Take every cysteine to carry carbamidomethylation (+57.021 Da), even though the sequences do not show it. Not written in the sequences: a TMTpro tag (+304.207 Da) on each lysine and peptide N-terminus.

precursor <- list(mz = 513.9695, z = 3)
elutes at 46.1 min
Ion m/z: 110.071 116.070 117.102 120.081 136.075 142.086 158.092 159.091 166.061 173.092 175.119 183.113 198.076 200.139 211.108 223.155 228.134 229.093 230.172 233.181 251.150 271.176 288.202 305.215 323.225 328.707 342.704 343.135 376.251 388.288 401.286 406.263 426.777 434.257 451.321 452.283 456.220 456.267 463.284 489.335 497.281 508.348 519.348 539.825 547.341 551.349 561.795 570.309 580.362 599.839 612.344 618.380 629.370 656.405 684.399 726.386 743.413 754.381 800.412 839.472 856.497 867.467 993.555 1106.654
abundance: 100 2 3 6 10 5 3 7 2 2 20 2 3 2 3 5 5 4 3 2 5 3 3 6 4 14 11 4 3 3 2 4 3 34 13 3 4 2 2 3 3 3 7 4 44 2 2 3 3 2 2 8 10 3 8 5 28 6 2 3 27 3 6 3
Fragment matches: y1 +R (175.119), y2 +L (288.202), y3 +L (401.286), y5 +NN (629.370), y6 +N (743.413), y7 +L (856.497), y8 +H (993.555), y8^2 (497.281), b1 +E (434.257), b2 +L (547.341), b3 +H (684.399), b3^2 (342.704), b5^2 +LN (456.267), b7^2 +NN (570.309), y1-NH3 (158.092), y2-NH3 (271.176), y5-NH3 (612.344), y6-NH3 (726.386), y7-NH3 (839.472), b7-NH3^2 (561.795), a1 (406.263), a2 (519.348), a3 (656.405), int. LN-CO (200.139), int. LH-CO (223.155), int. LN (228.134), int. NN (229.093), int. LH (251.150), int. NNN (343.135), int. LNNN (456.220), H immonium (110.071), cleaved tag (305.215)
What it could be:
- ELHLNNNLLR (high, 99%)
Modifications: only the fixed ones; Elemental formula: C61[13C]7H115N19[15N]2O19; Monoisotopic mass: 1538.8854 Da; Mass error: +0.8 ppm; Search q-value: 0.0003; From protein: CCR4-NOT transcription complex subunit 6 (CNOT6, Q9ULM6); Position in protein: 101-110; Order taken from the database: none

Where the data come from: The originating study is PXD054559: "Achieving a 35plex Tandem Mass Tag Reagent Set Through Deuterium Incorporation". The sample was sourced from Homo sapiens. Conditions of this sample: material: cells. enzyme=trypsin. The technique used to fragment the peptides was HCD.